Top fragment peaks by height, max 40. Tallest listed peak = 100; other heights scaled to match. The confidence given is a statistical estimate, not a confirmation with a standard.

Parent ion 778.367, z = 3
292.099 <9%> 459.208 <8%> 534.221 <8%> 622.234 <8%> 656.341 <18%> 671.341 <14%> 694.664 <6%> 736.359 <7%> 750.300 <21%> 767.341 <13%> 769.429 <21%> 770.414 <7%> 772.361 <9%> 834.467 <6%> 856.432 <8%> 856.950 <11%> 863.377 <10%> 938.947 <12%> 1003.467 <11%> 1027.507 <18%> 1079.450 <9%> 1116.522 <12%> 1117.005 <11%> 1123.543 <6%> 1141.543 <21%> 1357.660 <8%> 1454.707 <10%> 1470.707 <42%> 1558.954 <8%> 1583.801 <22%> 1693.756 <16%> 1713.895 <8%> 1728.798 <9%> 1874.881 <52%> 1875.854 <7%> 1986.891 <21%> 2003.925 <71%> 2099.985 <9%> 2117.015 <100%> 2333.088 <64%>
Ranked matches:
  TDLEM(+31.99)QIESLNEELAYM(+15.99)KK (90%)
Mods: dioxidation on M5 and oxidation on M17 | Calculated mass: 2332.0814 Da | Explained intensity: 79% | Residues whose order the peaks leave open: A15-K19
Annotated peaks: y17 = 2117.015, y16 = 2003.925, parent = 2333.088, y15 = 1874.881, y12 = 1470.707, y13 = 1583.801, y9 = 1141.543, b6 = 750.300, y6 = 769.429, y16-NH3 = 1986.891, y8 = 1027.507, y5 = 656.341, y11²⁺ = 671.341, y18²⁺ = 1116.522, b7 = 863.377, parent-H2O³⁺ = 772.361, b9 = 1079.450, y17-NH3 = 2099.985, b5 = 622.234, y14²⁺ = 856.432, int(LEM(+31.99)Q) = 534.221, b4 = 459.208, y9-H2O = 1123.543, y7-CH4SO = 834.467

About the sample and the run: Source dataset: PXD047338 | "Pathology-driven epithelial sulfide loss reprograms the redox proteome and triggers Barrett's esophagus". Derived from Homo sapiens. Biopsies lysed in HEN buffer with NBF-Cl; persulfidated proteins enriched (dimedone-based switch) or total proteome after methanol/chloroform precipitation; trypsin digestion, HLB desalting; nanoLC C18 gradient, timsTOF Pro 2 PASEF DDA; PEAKS Online. The proteins underwent trypsin digestion. Spectra from timsTOF Pro 2.